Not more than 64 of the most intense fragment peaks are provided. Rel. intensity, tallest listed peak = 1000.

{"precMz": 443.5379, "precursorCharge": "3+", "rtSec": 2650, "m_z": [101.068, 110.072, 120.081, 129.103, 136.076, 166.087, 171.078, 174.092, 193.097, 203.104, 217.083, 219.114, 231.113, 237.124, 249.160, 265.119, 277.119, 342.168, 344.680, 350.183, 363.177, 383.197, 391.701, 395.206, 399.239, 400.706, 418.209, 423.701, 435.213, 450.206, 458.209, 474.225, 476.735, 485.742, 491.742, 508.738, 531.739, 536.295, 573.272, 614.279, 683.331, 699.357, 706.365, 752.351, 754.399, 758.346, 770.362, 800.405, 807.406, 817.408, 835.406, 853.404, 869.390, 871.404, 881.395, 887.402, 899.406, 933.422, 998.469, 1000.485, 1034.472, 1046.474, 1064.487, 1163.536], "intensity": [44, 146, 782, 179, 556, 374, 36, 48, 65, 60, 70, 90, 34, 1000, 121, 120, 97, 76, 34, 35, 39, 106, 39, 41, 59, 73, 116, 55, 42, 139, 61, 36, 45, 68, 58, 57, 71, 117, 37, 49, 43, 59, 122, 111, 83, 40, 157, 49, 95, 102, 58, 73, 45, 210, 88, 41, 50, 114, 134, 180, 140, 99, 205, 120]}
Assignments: {"166.09": "y1 +F", "1064.49": "y8", "614.28": "y9++ +Y", "265.12": "b2 +TY", "800.41": "b6", "400.71": "b6++", "474.23": "b7++ +M(ox)", "1034.47": "b8 +S", "277.12": "y2-H2O", "887.40": "y7-CH4SO", "1000.49": "y8-CH4SO", "1046.47": "y8-H2O", "391.70": "b6-H2O++", "508.74": "b8-H2O++", "237.12": "a2", "217.08": "internal SE", "399.24": "internal LER", "536.30": "internal LERH", "110.07": "immonium H", "120.08": "immonium F", "136.08": "immonium Y"}
Interpretation: TYLERHM(ox)SEF
Est. probability: 0.99
PTMs: oxidation on M7
Molecular formula: C58H85N15O19S
Share of listed intensity explained: 56%
Bonds covered: 6 of 9
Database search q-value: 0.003
Protein: Proteasome subunit alpha type-1 (PSMA1, P25786)
Protein's organism: Homo sapiens

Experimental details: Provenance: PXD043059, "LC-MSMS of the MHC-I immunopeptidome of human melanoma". Sample species: Homo sapiens. Experimental condition: extract: MHC class I immunoprecipitated peptides. Protease treatment was omitted before the peptides were measured. Instrument = orbitrap.